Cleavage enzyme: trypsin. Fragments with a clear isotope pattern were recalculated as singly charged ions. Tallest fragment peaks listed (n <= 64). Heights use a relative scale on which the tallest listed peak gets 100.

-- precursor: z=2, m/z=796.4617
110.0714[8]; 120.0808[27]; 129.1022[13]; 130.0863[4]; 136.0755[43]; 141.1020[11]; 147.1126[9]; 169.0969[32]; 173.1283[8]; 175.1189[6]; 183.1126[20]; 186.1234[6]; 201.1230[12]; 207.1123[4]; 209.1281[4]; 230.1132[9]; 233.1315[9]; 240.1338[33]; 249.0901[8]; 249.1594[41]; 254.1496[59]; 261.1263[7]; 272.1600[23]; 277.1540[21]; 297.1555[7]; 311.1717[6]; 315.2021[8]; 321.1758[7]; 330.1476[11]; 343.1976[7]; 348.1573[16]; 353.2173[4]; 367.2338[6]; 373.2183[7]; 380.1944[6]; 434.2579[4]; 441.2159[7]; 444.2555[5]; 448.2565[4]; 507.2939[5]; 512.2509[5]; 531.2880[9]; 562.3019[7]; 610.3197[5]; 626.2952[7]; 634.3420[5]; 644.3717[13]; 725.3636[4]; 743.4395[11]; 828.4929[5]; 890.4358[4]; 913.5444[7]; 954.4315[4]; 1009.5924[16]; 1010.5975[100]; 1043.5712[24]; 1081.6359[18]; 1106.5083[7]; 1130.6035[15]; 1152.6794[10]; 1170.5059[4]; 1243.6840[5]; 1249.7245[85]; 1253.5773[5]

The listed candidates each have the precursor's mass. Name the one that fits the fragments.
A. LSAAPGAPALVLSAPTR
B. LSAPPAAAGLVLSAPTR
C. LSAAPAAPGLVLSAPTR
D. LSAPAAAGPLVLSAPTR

Candidate C: LSAAPAAPGLVLSAPTR. Matched b and y ions by option: 11 for A, 9 for B, 14 for C and 11 for D.

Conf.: high
What each peak is:
| m/z | ion |
|---|---|
| 1010.60 | y10 |
| 1249.72 | y13 |
| 254.15 | b3-H2O |
| 240.13 | int(AAP) |
| 169.10 | int(AP) |
| 272.16 | b3 |
| 183.11 | b2-H2O |
| 1081.64 | y11 |
| 644.37 | y6 |
| 201.12 | b2 |
| 141.10 | int(AP-CO) |
| 743.44 | y7 |
| 1152.68 | y12 |
| 531.29 | y5 |
| 230.11 | int(SAA) |
| 315.20 | a4 |
| 173.13 | a2 |
| 913.54 | y9 |
| 297.16 | int(AAPG) |
| 343.20 | b4 |
| 373.22 | y3 |
| 311.17 | int(AAPA) |
| 175.12 | y1 |
| 367.23 | int(PGLV) |
| 507.29 | int(PAAPGL) |
| 444.26 | y4 |